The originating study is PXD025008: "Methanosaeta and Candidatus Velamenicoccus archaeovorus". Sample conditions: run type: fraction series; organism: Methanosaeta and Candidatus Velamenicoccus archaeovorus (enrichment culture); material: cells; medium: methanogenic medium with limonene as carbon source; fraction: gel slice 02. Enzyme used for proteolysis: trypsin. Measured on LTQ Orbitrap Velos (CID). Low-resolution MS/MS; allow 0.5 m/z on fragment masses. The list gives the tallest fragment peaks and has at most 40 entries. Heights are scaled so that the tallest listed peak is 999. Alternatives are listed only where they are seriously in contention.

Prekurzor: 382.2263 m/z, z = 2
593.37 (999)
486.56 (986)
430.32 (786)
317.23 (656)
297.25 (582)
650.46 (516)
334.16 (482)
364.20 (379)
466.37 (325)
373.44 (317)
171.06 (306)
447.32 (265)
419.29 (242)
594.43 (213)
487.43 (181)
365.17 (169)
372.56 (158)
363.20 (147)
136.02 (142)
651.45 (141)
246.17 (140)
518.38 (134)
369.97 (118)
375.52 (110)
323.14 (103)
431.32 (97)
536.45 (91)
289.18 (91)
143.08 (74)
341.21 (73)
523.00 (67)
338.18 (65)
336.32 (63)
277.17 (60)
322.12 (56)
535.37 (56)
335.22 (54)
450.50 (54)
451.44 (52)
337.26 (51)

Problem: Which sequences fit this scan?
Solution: LGYLAAR
Certainty: 99%
Next best: none found

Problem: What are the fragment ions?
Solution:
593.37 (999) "y5"
486.56 (986) "unassigned"
430.32 (786) "y4"
317.23 (656) "y3"
297.25 (582) "y5++"
650.46 (516) "y6"
334.16 (482) "b3"
364.20 (379) "unassigned"
466.37 (325) "unassigned"
373.44 (317) "parent-H2O++"
171.06 (306) "b2"
447.32 (265) "b4"
419.29 (242) "a4"
594.43 (213) "y5 M+1"
487.43 (181) "unassigned"
365.17 (169) "unassigned"
372.56 (158) "unassigned"
363.20 (147) "unassigned"
136.02 (142) "Y immonium"
651.45 (141) "y6 M+1"
246.17 (140) "y2"
518.38 (134) "b5"
369.97 (118) "unassigned"
375.52 (110) "unassigned"
323.14 (103) "unassigned"
431.32 (97) "y4 M+1"
536.45 (91) "unassigned"
289.18 (91) "unassigned"
143.08 (74) "a2"
341.21 (73) "unassigned"
523.00 (67) "unassigned"
338.18 (65) "unassigned"
336.32 (63) "unassigned"
277.17 (60) "unassigned"
322.12 (56) "unassigned"
535.37 (56) "unassigned"
335.22 (54) "unassigned"
450.50 (54) "unassigned"
451.44 (52) "unassigned"
337.26 (51) "unassigned"

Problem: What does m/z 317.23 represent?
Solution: At m/z 317.23 the ion is y3, which denotes the last 3 residues (AAR), charge 1+.

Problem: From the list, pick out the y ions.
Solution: y2, y3, y4, y5 and y6.

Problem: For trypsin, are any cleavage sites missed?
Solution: The peptide contains none.